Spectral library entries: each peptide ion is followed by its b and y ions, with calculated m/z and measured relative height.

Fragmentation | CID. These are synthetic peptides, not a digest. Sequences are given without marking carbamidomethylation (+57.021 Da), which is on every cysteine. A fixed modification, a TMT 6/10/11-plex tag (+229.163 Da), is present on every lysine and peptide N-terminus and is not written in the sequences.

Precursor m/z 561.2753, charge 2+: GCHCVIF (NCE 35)
<peaks>
843.380 | 10 [b5]
744.312 | 2 [b4]
675.328 | 1 [y5]
584.281 | 10 [b3]
538.269 | 5 [y4]
478.736 | 100 [b6^2]
447.222 | 2 [b2]
422.194 | 96 [b5^2]
372.660 | 40 [b4^2]
279.170 | 6 [y2]
</peaks>

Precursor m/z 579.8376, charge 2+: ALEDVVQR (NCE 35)
<peaks>
984.556 | 16 [b7]
858.468 | 11 [y7]
856.498 | 23 [b6]
757.429 | 21 [b5]
745.384 | 7 [y6]
658.361 | 100 [b4]
616.341 | 13 [y5]
543.334 | 13 [b3]
501.314 | 99 [y4]
414.291 | 6 [b2]
402.246 | 3 [y3]
303.178 | 1 [y2]
301.207 | 8 [b1]
175.119 | 5 [y1]
</peaks>

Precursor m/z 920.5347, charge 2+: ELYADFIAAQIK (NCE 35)
<peaks>
1481.857 | 12 [y11]
1464.794 | 10 [b11]
1368.772 | 18 [y10]
1351.710 | 15 [b10]
1223.651 | 17 [b9]
1205.709 | 27 [y9]
1152.614 | 28 [b8]
1134.672 | 23 [y8]
1081.577 | 38 [b7]
1019.645 | 67 [y7]
968.493 | 41 [b6]
872.577 | 21 [y6]
821.424 | 100 [b5]
759.493 | 48 [y5]
741.432 | 1 [y11^2]
706.397 | 18 [b4]
688.456 | 30 [y4]
635.360 | 31 [b3]
617.418 | 17 [y3]
489.360 | 20 [y2]
472.297 | 25 [b2]
376.276 | 28 [y1]
359.213 | 22 [b1]
</peaks>

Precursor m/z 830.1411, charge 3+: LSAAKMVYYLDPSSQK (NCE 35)
<peaks>
1713.965 | 2 [b11]
1559.798 | 1 [y11]
1329.689 | 4 [y9]
1166.625 | 14 [y8]
1159.727 | 1 [b7]
1073.585 | 6 [y15^2]
1057.074 | 1 [b15^2]
1030.069 | 2 [y14^2]
1003.562 | 5 [y7]
994.550 | 2 [y13^2]
949.529 | 1 [b13^2]
890.478 | 11 [y6]
857.486 | 100 [b11^2]
799.973 | 19 [b10^2]
775.451 | 63 [y5]
743.431 | 28 [b9^2]
678.398 | 3 [y4]
661.899 | 25 [b8^2]
591.366 | 3 [y3]
580.367 | 13 [b7^2]
572.361 | 1 [b4]
530.833 | 10 [b6^2]
504.334 | 2 [y2]
501.323 | 1 [b3]
465.313 | 5 [b5^2]
430.286 | 1 [b2]
388.229 | 1 [y5^2]
376.276 | 3 [y1]
343.254 | 2 [b1]
</peaks>